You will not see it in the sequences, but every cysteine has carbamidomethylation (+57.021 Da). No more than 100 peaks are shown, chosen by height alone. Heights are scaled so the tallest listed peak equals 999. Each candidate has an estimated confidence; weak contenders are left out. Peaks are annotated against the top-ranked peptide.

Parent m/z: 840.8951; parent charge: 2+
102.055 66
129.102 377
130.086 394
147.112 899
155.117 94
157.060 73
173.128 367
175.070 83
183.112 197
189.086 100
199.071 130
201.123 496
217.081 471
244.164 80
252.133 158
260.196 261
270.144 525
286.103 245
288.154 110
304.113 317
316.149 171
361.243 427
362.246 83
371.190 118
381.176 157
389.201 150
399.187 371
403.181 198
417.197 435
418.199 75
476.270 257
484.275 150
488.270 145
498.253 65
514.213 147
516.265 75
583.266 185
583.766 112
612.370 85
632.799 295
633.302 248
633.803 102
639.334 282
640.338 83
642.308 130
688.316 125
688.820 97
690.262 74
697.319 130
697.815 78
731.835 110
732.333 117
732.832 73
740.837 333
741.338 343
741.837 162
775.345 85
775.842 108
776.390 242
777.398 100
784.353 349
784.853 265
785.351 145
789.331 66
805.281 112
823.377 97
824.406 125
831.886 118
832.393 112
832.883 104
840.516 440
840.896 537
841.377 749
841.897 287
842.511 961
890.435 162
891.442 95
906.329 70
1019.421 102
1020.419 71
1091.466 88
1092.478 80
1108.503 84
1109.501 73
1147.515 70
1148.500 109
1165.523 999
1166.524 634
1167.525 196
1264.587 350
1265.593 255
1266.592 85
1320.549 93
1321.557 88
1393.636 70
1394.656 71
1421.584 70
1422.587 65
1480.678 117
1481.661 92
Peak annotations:
ion	m/z
y1	147.11
y2	260.20
y3	361.24
y4	476.27
y5	639.33
y6	776.39
y7	890.44
y8	1108.50
y9	1165.52
y9(2+)	583.27
y10	1264.59
y10(2+)	632.80
y11	1393.64
y11(2+)	697.32
y12	1480.68
y12(2+)	740.84
y13(2+)	784.35
b2	201.12
b3	288.15
b4	417.20
b5	516.27
b11	1320.55
b12	1421.58
y1-18	129.10
y1-17	130.09
y8-17	1091.47
y9-18	1147.52
y9-17	1148.50
y11-18(2+)	688.32
y12-18(2+)	731.84
y13-18(2+)	775.35
y13-17(2+)	775.84
b2-18	183.11
b3-18	270.14
b4-18	399.19
b5-18	498.25
a2	173.13
a4	389.20
a5	488.27
prec-18(2+)	831.89
prec(2+)	840.90
int(SS-18)	157.06
int(SS)	175.07
int(SE-28)	189.09
int(SE-18)	199.07
int(SE)	217.08
int(SSE-18)	286.10
int(SSE)	304.11
int(SEV)	316.15
int(SSEV)	403.18
imm E	102.06
y3+i	362.25
b4+i	418.20
y9(2+)+i	583.77
y10(2+)+i	633.30
y10(2+)+2i	633.80
y5+i	640.34
y11-18(2+)+i	688.82
y11(2+)+i	697.82
y12-18(2+)+i	732.33
y12-18(2+)+2i	732.83
y12(2+)+i	741.34
y12(2+)+2i	741.84
y6+i	777.40
y13(2+)+i	784.85
y13(2+)+2i	785.35
prec-18(2+)+i	832.39
y7+i	891.44
y8-17+i	1092.48
y8+i	1109.50
y9+i	1166.52
y9+2i	1167.53
y10+i	1265.59
y10+2i	1266.59
b11+i	1321.56
b12+i	1422.59
Proposed peptide: LSSEVGW[+31.9898]NHYDTIK (confidence 0.90)
Molecular formula: C74H109N19O26; Theoretical neutral mass: 1679.7791 Da; Backbone bonds with an ion: 13 of 13; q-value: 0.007; Observed mass: 1679.776 Da; Residues the ladder does not order: none

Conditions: Sample species: Arabidopsis thaliana. Sample details: material: anthers; time: flower stage 12-15; genotype: QQS overexpression (35S:QQS-GFP); extract: anti-GFP immunoprecipitation. Cleavage enzyme: trypsin. Recorded with HCD fragmentation (instrument: LTQ).